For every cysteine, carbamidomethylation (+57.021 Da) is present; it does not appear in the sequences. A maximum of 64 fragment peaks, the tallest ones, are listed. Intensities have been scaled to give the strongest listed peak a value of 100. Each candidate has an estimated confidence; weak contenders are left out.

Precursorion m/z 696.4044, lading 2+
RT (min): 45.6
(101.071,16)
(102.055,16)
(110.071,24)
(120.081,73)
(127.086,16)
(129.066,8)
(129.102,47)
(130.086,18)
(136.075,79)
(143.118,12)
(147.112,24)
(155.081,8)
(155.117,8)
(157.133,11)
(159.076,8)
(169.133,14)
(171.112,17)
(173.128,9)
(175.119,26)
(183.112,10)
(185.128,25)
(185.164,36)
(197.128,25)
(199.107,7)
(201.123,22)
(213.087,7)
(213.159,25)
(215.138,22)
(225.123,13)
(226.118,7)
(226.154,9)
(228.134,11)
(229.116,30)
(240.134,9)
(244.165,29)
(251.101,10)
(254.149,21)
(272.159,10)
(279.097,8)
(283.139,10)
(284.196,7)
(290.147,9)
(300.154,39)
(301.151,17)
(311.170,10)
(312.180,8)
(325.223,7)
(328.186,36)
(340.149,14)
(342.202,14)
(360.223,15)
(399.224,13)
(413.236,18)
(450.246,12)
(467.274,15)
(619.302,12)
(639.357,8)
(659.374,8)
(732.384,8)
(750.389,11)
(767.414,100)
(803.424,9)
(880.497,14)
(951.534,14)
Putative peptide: VLDLAIPVNRPGQ
Estimated confidence: 0.50
Also possible: VLDLALPVNRPGQ (prob. 0.50)
Measured neutral mass: 1390.794 Da
Fragment annotation (first sequence): 301.151 [y3], 767.414 [y7], 880.497 [y8], 951.534 [y9], 213.159 [b2], 328.186 [b3], 129.066 [y1-H2O], 283.139 [y3-H2O], 750.389 [y7-NH3], 185.164 [a2], 300.154 [int. DLA], 311.170 [int. PVN], 342.202 [int. LDL], 413.236 [int. LDLA], 467.274 [int. PVNR], 101.071 [imm Q]

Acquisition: Proteolysis was carried out with trypsin. Note that fragmentation was by HCD.